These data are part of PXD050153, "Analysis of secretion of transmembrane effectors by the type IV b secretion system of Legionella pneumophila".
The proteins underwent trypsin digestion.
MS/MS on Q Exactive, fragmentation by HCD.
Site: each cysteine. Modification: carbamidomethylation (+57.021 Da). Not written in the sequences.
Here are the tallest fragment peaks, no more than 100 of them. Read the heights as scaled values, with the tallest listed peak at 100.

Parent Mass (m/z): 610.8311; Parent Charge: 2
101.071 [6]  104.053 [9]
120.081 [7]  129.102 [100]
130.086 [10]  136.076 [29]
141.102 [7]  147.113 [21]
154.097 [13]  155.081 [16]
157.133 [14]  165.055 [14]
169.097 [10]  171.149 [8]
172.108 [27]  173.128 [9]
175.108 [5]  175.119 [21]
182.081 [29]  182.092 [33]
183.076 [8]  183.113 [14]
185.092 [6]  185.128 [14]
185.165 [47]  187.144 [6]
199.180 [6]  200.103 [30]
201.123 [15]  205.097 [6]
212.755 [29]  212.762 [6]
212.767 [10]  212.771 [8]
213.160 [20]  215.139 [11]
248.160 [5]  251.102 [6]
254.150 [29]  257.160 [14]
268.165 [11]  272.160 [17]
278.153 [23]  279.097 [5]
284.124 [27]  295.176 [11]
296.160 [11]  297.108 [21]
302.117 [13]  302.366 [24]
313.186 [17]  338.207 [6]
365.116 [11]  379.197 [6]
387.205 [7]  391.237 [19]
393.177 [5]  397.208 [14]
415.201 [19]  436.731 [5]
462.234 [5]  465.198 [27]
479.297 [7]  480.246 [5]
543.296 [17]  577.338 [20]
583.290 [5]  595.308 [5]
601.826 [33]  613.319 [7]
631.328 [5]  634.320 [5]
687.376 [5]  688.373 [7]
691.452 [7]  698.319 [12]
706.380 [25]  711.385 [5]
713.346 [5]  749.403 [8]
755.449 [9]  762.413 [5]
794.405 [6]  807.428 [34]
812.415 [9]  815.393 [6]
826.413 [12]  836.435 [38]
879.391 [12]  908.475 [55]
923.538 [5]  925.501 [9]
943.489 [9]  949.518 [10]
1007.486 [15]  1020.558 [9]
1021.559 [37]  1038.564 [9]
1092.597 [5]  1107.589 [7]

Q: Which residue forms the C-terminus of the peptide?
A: That is lysine (K).

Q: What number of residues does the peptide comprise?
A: Its length is 11 residues.

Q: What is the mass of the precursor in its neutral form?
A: 1219.648 Da, found by subtracting 1.00728 from the m/z and multiplying the difference by 2.

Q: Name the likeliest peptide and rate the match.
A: QAITTESVLMK (very high)

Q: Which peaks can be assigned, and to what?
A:
a1: 101.071
Imm-M: 104.053
y1-H2O: 129.102
y1-NH3: 130.086
y1: 147.113
a2: 172.108
b2-H2O: 182.092
b2-NH3: 183.076
b2: 200.103
y2: 278.153
b3-H2O: 295.176
b3-NH3: 296.160
b3: 313.186
y3: 391.237
b4-NH3: 397.208
y5: 577.338
prec-H2O 2+: 601.826
y6-H2O: 688.373
y6: 706.380
b7-H2O: 713.346
y7: 807.428
b8-H2O: 812.415
y8: 908.475
b9-H2O: 925.501
y9: 1021.559
y10: 1092.597

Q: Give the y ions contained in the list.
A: y1, y2, y3, y5, y6, y7, y8, y9 and y10.

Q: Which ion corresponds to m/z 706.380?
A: m/z 706.380 is due to y6, that is, the last 6 residues (ESVLMK), charge 1+.

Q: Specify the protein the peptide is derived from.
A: Small ribosomal subunit protein bS6 (rpsF, Q5ZV48), residues 94 to 104.

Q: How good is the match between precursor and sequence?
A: Taking 610.8314 as the calculated m/z, the error equals -0.5 ppm.